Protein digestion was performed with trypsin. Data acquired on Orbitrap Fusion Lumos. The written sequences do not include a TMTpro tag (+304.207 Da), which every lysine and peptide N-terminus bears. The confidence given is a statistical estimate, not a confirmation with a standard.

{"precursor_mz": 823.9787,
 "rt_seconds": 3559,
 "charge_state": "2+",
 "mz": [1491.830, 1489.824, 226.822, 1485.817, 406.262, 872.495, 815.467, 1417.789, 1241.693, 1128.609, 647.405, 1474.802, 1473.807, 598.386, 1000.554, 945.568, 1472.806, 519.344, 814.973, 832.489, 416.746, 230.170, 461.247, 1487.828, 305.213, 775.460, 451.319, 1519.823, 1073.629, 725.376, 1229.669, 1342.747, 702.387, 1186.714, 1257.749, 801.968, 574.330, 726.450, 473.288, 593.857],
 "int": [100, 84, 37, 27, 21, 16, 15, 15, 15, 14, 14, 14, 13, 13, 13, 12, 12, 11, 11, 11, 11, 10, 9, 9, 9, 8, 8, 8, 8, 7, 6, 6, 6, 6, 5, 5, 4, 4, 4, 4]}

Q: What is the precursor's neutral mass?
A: By the relation M = (m/z − 1.00728) × 2, M is 1645.943 Da.

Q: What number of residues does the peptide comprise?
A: A total of 12 residues.

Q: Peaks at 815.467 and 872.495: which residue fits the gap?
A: With a residue mass of 57.021, glycine (G) matches the gap of 57.028.

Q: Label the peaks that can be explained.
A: 461.247 is y4 | 574.330 is y5 | 702.387 is y6 | 815.467 is y7 | 872.495 is y8 | 1000.554 is y9 | 1128.609 is y10 | 1241.693 is y11 | 406.262 is b1 | 519.344 is b2 | 647.405 is b3 | 775.460 is b4 | 832.489 is b5 | 945.568 is b6 | 1073.629 is b7 | 1186.714 is b8 | 1257.749 is b9 | 814.973 is precursor-18^2 | 305.213 is intact tag

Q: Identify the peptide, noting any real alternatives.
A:
1. TLQQGIQLAQSR (99%)